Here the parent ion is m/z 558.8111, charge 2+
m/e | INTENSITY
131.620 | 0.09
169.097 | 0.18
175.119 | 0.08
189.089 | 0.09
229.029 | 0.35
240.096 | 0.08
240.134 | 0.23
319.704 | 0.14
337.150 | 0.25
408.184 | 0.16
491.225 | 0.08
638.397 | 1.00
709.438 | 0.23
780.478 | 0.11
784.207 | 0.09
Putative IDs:
1. (-17.03)-QQPAAPPAVVR, probability 99%
Modifications: cyclisation to pyroglutamate on the N-terminus; Monoisotopic mass: 1115.6087 Da; Mass error: -1.0 ppm; Share of listed intensity explained: 78%; Backbone bonds with an ion: 5 of 10; Source protein: Myelin-associated oligodendrocyte basic protein (MOBP, Q13875); Position in protein: 82-92; Species: Homo sapiens; Measured neutral mass: 1115.608 Da; Residues whose order the peaks leave open: Q1-Q2, P6-V10
Peak labels:
y6	638.397
b3	337.150
y7	709.438
PAA internal	240.134
PA internal	169.097
b4	408.184
y6²⁺	319.704
y8	780.478
b2	240.096
y1	175.119

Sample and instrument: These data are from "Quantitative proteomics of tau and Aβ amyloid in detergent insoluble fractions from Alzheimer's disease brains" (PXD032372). The sample comes from Homo sapiens. Conditions of this sample: material: frontal cortex; clinical group: Alzheimer's disease. The proteins underwent trypsin digestion. Mass spectrometer: Orbitrap Eclipse. Fragmentation method: HCD.